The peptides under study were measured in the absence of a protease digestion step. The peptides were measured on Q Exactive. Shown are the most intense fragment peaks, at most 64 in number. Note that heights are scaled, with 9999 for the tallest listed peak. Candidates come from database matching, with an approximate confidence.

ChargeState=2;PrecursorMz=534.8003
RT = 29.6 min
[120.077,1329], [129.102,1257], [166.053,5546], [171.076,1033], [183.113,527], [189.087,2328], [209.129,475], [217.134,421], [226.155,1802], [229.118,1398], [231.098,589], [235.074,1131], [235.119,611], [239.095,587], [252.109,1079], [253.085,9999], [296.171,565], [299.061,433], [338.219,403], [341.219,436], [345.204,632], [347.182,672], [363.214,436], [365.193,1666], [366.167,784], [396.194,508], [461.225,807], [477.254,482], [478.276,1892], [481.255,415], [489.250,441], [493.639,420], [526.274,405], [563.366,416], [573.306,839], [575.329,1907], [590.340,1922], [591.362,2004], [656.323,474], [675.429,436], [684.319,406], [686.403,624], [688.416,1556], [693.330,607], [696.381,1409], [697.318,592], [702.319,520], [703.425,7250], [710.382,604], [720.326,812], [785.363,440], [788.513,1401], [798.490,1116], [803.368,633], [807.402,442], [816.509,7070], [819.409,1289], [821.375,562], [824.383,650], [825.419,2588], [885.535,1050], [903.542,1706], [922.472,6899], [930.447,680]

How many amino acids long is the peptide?
The peptide has 9 residues.

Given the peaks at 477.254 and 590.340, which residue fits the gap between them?
For a gap of 113.086, the match is leucine or isoleucine (L/I), with residue mass 113.084.

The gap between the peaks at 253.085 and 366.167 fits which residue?
Subtraction gives 113.082, which matches the residue mass of leucine or isoleucine (L/I) (113.084).

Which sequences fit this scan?
KPHNILISM(ox) [confident]

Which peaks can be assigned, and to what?
253.085 (y2), 703.425 (b6), 816.509 (b7), 166.053 (y1), 189.087 (y2-64), 590.340 (b5), 575.329 (internal PHNIL), 478.276 (internal HNIL), 226.155 (b2), 903.542 (b8), 365.193 (internal HNI), 688.416 (internal PHNILI), 788.513 (a7), 235.074 (y2-18), 798.490 (b7-18), 252.109 (internal HN), 885.535 (b8-18), 366.167 (y3), 345.204 (b3-18), 686.403 (b6-17), 235.119 (internal PH), 477.254 (b4), 209.129 (b2-17), 341.219 (internal NIL), 363.214 (b3), 675.429 (a6)

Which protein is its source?
Serine/threonine-protein kinase/endoribonuclease IRE1 (ERN1, O75460), residues 690 to 698.

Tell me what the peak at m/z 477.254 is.
The annotation at m/z 477.254 is b4, which stands for the first 4 residues (KPHN), charge 1+.